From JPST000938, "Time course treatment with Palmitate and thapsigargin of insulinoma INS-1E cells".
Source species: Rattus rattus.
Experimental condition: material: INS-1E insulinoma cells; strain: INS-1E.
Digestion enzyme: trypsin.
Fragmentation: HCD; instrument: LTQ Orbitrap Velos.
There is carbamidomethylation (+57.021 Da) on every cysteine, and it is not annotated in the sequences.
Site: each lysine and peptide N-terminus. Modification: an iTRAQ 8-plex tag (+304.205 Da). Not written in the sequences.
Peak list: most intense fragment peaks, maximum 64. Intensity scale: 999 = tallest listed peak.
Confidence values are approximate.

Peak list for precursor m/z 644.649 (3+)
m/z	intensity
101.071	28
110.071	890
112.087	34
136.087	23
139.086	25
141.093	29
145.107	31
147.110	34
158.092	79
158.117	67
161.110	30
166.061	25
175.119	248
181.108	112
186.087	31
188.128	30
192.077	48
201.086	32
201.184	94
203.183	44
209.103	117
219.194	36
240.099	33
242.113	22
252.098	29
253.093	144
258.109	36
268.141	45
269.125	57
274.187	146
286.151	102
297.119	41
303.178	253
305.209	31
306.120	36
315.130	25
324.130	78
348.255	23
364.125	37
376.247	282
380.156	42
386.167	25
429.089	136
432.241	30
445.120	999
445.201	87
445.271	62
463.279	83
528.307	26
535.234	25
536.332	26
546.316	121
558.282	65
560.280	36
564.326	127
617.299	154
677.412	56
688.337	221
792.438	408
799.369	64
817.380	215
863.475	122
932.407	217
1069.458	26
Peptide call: ASTLDAHDEAGGAEQR
Reliability: 99%
Molecular formula: C71[13C]7H126N25[15N]O31
Theoretical neutral mass: 1930.9288 Da
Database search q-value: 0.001
From protein: Serine/threonine-protein phosphatase 4 regulatory subunit 1 (Ppp4r1, Q8VI02)
Measured neutral mass: 1930.925 Da
Annotated peaks: imm Q 101.071 | imm H 110.071 | imm R-NH3 112.087 | y1-NH3 158.092 | y1 175.119 | internal AH-CO 181.108 | internal AGG 186.087 | internal EA 201.086 | internal AH 209.103 | internal EQ-H2O 240.099 | internal HD 253.093 | internal EQ 258.109 | y2-NH3 286.151 | y2 303.178 | intact tag 305.209 | internal EAGG 315.130 | internal DAH 324.130 | a1 348.255 | b1 376.247 | internal GAEQ 386.167 | b2-H2O 445.271 | b2 463.279 | y10^2 535.234 | a3 536.332 | b3-H2O 546.316 | b8^2 558.282 | y5 560.280 | b3 564.326 | y6 617.299 | b4 677.412 | y7 688.337 | b5 792.438 | y8-H2O 799.369 | y8 817.380 | b6 863.475 | y9 932.407 | y10 1069.458